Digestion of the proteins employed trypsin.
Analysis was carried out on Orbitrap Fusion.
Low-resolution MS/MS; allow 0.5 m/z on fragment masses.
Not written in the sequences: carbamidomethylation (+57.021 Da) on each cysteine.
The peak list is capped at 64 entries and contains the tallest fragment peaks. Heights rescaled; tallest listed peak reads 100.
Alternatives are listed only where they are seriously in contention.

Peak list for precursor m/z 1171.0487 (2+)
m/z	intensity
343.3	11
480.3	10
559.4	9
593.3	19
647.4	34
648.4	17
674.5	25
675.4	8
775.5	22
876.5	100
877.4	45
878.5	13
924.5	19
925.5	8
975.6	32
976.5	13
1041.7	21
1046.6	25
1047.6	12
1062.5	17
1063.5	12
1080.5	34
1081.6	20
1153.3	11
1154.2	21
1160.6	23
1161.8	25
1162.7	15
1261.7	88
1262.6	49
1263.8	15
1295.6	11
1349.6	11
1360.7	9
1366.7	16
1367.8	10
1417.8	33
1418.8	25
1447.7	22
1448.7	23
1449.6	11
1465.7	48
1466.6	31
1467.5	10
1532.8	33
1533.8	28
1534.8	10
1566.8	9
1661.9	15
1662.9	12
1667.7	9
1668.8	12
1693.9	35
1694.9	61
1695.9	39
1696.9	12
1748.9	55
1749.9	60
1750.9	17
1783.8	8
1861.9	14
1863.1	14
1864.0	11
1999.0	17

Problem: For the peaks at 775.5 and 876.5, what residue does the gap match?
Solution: The step is 101.0; threonine (T) has residue mass 101.0 and matches it.

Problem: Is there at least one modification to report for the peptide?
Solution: No.

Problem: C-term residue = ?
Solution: Lysine, i.e. K.

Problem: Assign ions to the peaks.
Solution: y3 at 343.3, y5 at 559.4, y6 at 674.5, y7 at 775.5, y8 at 876.5, y9 at 975.6, y10 at 1046.6, y11 at 1160.6, y12 at 1261.7, y13 at 1360.7, y14 at 1417.8, y15 at 1532.8, y16 at 1661.9, y17 at 1748.9, y18 at 1861.9, y20++ at 1041.7, b4 at 480.3, b5 at 593.3, b8 at 924.5, b10 at 1080.5, b12 at 1295.6, b13 at 1366.7, b14 at 1465.7, b15 at 1566.8, b16 at 1667.7, b19 at 1999.0, b10-H2O at 1062.5, b13-NH3 at 1349.6, b14-H2O at 1447.7, b14-NH3 at 1448.7, y6 isotope at 675.4, y8 isotope at 877.4, b8 isotope at 925.5, y9 isotope at 976.5, y10 isotope at 1047.6, b10-H2O isotope at 1063.5, b10 isotope at 1081.6, y12 isotope at 1262.6, b13 isotope at 1367.8, y14 isotope at 1418.8, b14-NH3 isotope at 1449.6, b14 isotope at 1466.6, y15 isotope at 1533.8, y16 isotope at 1662.9, y17 isotope at 1749.9, y18 isotope at 1863.1

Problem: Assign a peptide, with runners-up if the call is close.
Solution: CVGYISEDGVTNAVTTDSEPVK (confidence 0.99)

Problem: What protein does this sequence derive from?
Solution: Phage tail protein (B2M23_11365, A0AAC9QY15), residues 42 to 63.

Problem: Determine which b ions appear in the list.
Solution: b4, b5, b8, b10, b12, b13, b14, b15, b16 and b19.

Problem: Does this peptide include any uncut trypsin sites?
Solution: No, none.

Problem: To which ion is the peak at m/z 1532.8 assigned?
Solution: m/z: 1532.8 | Ion: y15 | Description: the last 15 residues (DGVTNAVTTDSEPVK), charge 1+